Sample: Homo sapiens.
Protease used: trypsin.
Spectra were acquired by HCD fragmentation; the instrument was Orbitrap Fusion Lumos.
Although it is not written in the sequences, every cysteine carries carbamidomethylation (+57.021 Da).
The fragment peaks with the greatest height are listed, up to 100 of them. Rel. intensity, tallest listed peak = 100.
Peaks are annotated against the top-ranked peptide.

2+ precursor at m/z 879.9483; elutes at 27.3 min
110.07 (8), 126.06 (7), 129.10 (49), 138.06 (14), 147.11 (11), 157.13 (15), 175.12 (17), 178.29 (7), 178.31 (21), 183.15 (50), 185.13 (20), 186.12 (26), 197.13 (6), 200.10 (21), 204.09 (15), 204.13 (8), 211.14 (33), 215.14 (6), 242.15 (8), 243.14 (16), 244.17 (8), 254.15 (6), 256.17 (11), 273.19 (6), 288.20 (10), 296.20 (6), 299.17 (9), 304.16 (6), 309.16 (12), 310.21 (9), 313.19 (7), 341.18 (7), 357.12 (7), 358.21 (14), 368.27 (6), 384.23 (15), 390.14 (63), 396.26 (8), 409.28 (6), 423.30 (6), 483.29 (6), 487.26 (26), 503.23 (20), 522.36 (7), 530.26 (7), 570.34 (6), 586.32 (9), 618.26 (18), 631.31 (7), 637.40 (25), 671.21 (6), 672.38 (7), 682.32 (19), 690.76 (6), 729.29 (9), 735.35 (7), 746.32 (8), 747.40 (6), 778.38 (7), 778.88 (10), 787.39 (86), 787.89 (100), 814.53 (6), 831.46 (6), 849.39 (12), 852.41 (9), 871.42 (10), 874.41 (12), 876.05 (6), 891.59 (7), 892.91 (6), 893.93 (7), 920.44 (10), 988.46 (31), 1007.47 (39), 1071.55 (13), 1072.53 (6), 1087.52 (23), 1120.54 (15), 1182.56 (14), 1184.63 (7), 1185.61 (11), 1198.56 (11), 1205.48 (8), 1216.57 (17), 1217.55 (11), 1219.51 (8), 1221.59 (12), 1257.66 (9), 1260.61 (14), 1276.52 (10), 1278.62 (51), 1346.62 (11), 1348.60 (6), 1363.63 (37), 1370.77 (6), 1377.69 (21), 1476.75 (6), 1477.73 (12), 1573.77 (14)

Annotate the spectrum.
y1 +K (147.11), y2 +Y[Phospho] (390.14), y3 +I (503.23), y4 +D (618.26), y5 +Q (746.32), y6 +K (874.41), y7 +N (988.46), y8 +V (1087.52), y9 +E (1216.57), y10 +F (1363.63), y10^2 (682.32), y12 +PI (1573.77), y12^2 (787.39), b2 +GK (186.12), b4 +PI (396.26), b6 +FE (672.38), y1-18 (129.10), y5-17 (729.29), y9-18 (1198.56), y10-17 (1346.62), y12-18^2 (778.38), y12-17^2 (778.88), a4 (368.27), prec-17^2 (871.42), int(PIF) (358.21), int(PIFE) (487.26), y12^2 M+1 (787.89)

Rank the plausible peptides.
GKPIFEVNKQDIY[Phospho]K - 99%